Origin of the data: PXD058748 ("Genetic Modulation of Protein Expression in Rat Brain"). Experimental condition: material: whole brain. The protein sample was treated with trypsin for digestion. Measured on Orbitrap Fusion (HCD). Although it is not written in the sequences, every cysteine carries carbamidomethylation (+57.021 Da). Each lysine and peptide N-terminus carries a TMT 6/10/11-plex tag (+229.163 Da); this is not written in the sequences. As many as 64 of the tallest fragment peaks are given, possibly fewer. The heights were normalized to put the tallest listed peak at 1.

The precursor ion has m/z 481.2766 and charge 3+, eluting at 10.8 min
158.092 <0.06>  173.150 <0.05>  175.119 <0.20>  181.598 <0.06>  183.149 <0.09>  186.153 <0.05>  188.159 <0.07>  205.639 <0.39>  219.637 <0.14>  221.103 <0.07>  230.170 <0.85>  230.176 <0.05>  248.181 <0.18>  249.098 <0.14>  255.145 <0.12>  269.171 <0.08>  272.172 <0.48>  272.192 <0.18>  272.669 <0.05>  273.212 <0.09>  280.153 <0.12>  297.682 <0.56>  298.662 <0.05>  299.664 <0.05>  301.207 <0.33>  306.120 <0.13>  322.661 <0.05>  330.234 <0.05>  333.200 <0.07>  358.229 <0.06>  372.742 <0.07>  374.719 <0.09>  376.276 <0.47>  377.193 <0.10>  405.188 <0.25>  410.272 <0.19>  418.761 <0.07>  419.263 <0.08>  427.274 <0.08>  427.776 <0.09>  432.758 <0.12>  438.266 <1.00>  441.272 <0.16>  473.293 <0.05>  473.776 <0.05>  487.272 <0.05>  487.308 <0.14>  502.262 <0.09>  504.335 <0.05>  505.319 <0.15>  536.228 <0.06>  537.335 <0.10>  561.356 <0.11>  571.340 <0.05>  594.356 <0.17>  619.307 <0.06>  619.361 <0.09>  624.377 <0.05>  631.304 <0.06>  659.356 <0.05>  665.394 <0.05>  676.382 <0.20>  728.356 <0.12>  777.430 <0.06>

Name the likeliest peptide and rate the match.
AHVGATGNEK (confidence 0.99)

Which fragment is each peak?
m/z 219.637: b2++
m/z 230.170: whole tag
m/z 269.171: b3++
m/z 273.212: a1
m/z 297.682: b4++
m/z 301.207: b1
m/z 333.200: b5++
m/z 374.719: b6-H2O++
m/z 376.276: y1
m/z 410.272: a2
m/z 438.266: b2
m/z 487.308: y2-H2O
m/z 505.319: y2
m/z 537.335: b3
m/z 594.356: b4
m/z 619.361: y3
m/z 659.356: y4-NH3
m/z 665.394: b5
m/z 676.382: y4
m/z 777.430: y5

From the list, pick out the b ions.
b1, b2, b3, b4 and b5.

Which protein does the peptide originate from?
Myosin light chain kinase, smooth muscle (Mylk, D3ZFU9), residues 1123 to 1132.